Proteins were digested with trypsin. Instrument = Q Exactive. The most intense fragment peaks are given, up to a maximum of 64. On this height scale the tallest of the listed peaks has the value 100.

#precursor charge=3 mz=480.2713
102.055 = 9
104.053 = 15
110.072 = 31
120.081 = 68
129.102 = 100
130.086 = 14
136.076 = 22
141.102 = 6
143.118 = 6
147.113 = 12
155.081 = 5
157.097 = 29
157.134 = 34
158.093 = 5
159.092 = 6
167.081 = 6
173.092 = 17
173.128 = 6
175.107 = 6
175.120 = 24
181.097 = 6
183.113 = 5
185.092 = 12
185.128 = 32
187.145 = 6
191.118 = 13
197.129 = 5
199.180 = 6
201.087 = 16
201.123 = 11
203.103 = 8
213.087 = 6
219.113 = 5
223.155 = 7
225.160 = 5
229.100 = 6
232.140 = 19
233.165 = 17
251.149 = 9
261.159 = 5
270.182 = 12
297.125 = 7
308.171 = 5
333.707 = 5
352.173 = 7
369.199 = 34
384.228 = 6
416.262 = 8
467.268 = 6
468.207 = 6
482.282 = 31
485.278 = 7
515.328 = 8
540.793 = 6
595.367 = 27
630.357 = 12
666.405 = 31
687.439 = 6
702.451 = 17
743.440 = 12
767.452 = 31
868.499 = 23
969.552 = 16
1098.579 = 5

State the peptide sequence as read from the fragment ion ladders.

Given a precursor m/z of 480.2713 and a charge of 3+, the neutral mass equals 1437.792 Da.

y series, C-terminal end first, starting from the mass of water plus a proton (19.018):
y1 175.120: +156.102 = R
y2 232.140: +57.020 = G
y3 369.199: +137.059 = H
y4 482.282: +113.083 = L/I
y5 595.367: +113.085 = L/I
y6 666.405: +71.038 = A
y7 767.452: +101.047 = T
y8 868.499: +101.047 = T
y9 969.552: +101.053 = T
y10 1098.579: +129.027 = E
Intact peptide (MH+) less the final y ion: 340.22 = a gap of unknown composition

Stepping through the b ions from the N-terminus, beginning from a proton (1.007):
b ion 157.097: +156.090 = tentatively R, or G + V, order unknown
b ion 270.182: +113.085 = L/I

Joining the ladders at b 270.182 and y 1098.579: 71.05 = A

Result: <156.090>LAETTTALLHGR, incomplete where a mass is shown. L is written for L/I.

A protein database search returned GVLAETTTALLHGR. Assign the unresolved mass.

The gap of 156.090 is GV, calculated 156.090.
Calculated mass 1437.794 Da; observed 1437.792 Da.

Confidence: near certain, 99%
Annotation: 175.120 y1 | 232.140 y2 | 369.199 y3 | 482.282 y4 | 595.367 y5 | 666.405 y6 | 333.707 y6(2+) | 767.452 y7 | 384.228 y7(2+) | 868.499 y8 | 969.552 y9 | 485.278 y9(2+) | 1098.579 y10 | 157.097 b2 | 270.182 b3 | 158.093 y1-NH3 | 352.173 y3-NH3 | 540.793 y10-H2O(2+) | 129.102 a2 | 155.081 int TA-H2O | 157.134 int LA-CO | 173.092 int TA | 175.107 int TT-CO | 185.092 int TT-H2O | 185.128 int LA | 201.087 int AE | 203.103 int TT | 223.155 int LH-CO | 251.149 int LH | 308.171 int LHG | 102.055 E immonium | 110.072 H immonium